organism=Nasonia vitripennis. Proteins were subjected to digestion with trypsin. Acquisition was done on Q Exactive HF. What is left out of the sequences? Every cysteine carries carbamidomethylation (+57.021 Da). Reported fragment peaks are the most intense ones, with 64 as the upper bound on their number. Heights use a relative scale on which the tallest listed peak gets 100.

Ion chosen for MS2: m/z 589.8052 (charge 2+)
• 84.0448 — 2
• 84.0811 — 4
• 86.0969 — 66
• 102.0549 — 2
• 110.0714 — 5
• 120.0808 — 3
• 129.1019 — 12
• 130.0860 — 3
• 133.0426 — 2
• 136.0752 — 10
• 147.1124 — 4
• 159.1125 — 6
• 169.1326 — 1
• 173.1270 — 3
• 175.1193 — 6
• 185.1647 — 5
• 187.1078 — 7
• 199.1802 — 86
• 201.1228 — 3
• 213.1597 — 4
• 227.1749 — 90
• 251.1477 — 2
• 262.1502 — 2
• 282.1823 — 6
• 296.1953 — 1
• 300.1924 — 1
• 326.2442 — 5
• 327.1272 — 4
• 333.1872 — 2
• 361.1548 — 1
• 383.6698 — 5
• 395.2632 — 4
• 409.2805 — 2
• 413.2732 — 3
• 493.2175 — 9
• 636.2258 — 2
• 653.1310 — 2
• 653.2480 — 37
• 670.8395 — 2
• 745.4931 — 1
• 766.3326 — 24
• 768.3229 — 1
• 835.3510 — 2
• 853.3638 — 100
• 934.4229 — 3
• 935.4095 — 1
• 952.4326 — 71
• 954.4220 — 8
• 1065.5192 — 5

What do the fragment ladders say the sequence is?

Charge 2+ and m/z 589.8052 put the neutral mass of the precursor at 1177.596 Da.

y ladder from the C-terminus, baseline water + proton = 19.018:
y1 175.1193: +156.1015 = R
y2 262.1502: +87.0309 = S
y3 333.1872: +71.0370 = A
y4 493.2175: +160.0303 = C(+57.02)
y5 653.2480: +160.0305 = C(+57.02)
y6 766.3326: +113.0846 = L/I
y7 853.3638: +87.0312 = S
y8 952.4326: +99.0688 = V
y9 1065.5192: +113.0866 = L/I
What remains between the final y ion and the whole peptide (MH+)? 113.08 = L/I

b ladder from the N-terminus, baseline proton = 1.007:
b2 227.1749: +226.1676 = a mass that would fit L/I + L/I
b3 326.2442: +99.0693 = V
b4 413.2732: +87.0290 = S

The match is the peptide LLVSLCCASR. Its calculated mass is 1177.595 Da. The masses do not tell L from I, so that choice is not read from the ladders.

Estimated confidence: 99%
Peak annotations:
- y1, 175.1193
- y2, 262.1502
- y3, 333.1872
- y4, 493.2175
- y5, 653.2480
- y5++, 327.1272
- y6, 766.3326
- y6++, 383.6698
- y7, 853.3638
- y8, 952.4326
- y9, 1065.5192
- b2, 227.1749
- b3, 326.2442
- b4, 413.2732
- y5-NH3, 636.2258
- y7-H2O, 835.3510
- y8-H2O, 934.4229
- y8-NH3, 935.4095
- b4-H2O, 395.2632
- a2, 199.1802
- int VS-CO, 159.1125
- int SL-CO, 173.1270
- int LV-CO, 185.1647
- int VS, 187.1078
- int SL, 201.1228
- int LV, 213.1597
- int LVS-H2O, 282.1823
- int LVS, 300.1924
- int SLC, 361.1548
- imm L/I, 86.0969
- imm C(cam), 133.0426